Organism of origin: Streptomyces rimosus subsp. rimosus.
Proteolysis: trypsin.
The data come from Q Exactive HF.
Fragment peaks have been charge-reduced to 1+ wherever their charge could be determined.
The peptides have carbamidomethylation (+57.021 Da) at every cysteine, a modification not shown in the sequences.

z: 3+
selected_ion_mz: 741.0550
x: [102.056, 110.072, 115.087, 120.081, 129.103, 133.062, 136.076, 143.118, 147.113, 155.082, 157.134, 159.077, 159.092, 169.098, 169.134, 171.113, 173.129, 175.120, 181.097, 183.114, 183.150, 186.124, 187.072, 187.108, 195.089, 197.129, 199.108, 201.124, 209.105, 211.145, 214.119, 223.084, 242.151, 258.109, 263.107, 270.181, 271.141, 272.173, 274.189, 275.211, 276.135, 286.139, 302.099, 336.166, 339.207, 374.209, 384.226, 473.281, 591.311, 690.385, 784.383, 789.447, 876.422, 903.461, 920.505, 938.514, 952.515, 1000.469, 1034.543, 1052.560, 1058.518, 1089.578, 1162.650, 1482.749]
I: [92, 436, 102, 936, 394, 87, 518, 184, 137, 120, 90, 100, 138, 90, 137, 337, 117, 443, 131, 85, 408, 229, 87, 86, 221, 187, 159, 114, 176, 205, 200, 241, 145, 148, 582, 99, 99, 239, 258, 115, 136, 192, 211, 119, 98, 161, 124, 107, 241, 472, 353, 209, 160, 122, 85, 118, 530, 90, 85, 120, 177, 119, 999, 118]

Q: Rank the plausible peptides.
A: LGVNVDADFQPIYVVNSDKK
Reliability: high, 99%
Lower-ranked matches: none

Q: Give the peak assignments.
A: 120.081 (imm F); 129.103 (y1-H2O); 136.076 (imm Y); 143.118 (a2); 147.113 (y1); 171.113 (b2); 187.108 (y3-NH3²⁺); 270.181 (b3); 271.141 (int GVN); 275.211 (y2); 286.139 (int VDA); 302.099 (int DAD); 374.209 (int PIY); 384.226 (b4); 473.281 (int PIYV); 591.311 (y5); 690.385 (y6); 784.383 (b8); 789.447 (y7); 952.515 (y8); 1162.650 (y10)